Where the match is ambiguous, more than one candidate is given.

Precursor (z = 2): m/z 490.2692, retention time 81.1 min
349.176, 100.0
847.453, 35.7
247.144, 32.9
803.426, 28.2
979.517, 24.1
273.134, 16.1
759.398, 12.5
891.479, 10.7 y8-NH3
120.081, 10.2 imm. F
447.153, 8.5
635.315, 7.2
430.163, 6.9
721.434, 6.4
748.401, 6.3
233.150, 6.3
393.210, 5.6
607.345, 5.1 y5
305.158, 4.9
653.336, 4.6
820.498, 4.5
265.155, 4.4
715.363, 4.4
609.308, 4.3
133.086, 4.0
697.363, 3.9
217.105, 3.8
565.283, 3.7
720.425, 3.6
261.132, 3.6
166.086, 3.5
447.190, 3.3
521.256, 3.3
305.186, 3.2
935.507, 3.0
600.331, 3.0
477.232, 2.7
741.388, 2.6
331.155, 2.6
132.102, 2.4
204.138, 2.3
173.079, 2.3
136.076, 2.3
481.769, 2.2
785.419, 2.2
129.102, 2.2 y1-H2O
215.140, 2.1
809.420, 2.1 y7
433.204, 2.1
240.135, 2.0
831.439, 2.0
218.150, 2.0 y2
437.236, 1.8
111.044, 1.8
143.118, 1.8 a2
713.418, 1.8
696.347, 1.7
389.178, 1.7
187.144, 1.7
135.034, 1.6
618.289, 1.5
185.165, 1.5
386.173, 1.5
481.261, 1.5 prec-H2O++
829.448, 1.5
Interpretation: AVMAFLEAK (prob. 0.55)

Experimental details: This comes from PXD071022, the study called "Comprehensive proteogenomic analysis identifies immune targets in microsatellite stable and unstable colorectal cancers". Sample origin: Homo sapiens. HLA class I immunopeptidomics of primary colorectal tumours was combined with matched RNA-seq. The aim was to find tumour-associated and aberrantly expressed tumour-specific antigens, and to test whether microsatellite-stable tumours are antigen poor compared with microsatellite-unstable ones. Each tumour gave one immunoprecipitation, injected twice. Recorded for this sample: material: primary tumor tissue (colon); clinical group: gastrointestinal stromal tumor; extract: HLA class I peptides (W6/32 immunoprecipitation). Peptides analyzed as is, no protease digest. The mass spectrometer was Orbitrap Ascend.